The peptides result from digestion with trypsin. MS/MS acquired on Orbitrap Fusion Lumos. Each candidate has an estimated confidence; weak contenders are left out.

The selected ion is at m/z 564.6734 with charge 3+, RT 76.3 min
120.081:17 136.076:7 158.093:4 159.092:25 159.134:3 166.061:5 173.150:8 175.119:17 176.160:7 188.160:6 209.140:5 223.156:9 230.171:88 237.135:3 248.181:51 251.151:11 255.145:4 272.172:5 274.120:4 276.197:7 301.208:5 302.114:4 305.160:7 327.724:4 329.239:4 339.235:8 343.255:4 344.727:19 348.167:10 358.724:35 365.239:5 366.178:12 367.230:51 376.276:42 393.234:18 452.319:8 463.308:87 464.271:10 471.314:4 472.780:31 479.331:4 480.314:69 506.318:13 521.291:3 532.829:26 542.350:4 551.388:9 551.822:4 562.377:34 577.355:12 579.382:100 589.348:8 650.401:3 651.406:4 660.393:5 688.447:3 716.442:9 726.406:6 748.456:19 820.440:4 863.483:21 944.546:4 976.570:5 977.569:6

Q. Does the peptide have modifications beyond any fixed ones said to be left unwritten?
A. Yes, this peptide carries a TMT 6/10/11-plex tag on the N-terminus and a TMT 6/10/11-plex tag on K10.

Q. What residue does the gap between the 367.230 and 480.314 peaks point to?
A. Peak-to-peak difference 113.084; matches leucine or isoleucine (L/I), residue mass 113.084.

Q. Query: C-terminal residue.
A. Residue: lysine (K).

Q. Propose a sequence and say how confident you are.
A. [TMT6plex]-HLVHLDWVSK[TMT6plex]
Probability correct: 0.99

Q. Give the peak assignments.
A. 376.276 y1, 463.308 y2, 562.377 y3, 748.456 y4, 863.483 y5, 976.570 y6, 367.230 b1, 480.314 b2, 579.382 b3, 716.442 b4, 358.724 b4²⁺, 944.546 b6, 472.780 b6²⁺, 223.156 y2-H2O²⁺, 339.235 a1, 452.319 a2, 551.388 a3, 688.447 a4, 209.140 VH-CO internal, 237.135 VH internal, 251.151 HL internal, 274.120 DW-CO internal, 302.114 DW internal, 366.178 HLD internal, 159.092 Imm-W, 230.171 tag ion

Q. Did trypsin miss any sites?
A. No missed sites.